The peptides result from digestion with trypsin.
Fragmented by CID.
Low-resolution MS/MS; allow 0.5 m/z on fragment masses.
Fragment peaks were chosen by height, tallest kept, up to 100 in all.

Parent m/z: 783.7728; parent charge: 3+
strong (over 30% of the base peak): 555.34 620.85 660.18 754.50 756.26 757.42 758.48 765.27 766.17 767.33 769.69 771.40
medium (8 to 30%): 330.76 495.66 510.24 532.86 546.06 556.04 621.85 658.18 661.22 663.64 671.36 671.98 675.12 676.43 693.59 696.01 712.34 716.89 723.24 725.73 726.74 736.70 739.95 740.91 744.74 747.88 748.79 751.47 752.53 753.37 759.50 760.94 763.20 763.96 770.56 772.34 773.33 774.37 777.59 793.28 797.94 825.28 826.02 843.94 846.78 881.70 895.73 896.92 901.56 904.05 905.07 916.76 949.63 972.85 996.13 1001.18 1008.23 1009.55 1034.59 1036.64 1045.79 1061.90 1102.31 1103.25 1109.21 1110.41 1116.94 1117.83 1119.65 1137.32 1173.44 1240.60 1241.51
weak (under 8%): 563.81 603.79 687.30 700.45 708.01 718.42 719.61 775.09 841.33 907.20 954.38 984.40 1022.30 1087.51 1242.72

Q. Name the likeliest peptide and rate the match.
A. HIGMIAGGTGITPMLQIVEAVLK 99%

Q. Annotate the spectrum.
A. y11^2 at 620.85; y7 at 771.40; b12^2 at 555.34; y14^2 at 756.26; b14-H2O^2 at 660.18; y11 at 1240.60; y12^2 at 671.36; y7-H2O at 753.37; b15^2 at 725.73; y7 13C at 772.34; y6 at 658.18; y11 13C at 1241.51; b21^2 at 1045.79; b20^2 at 996.13; b22^2 at 1102.31; b13^2 at 603.79

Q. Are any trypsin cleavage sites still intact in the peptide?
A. None present.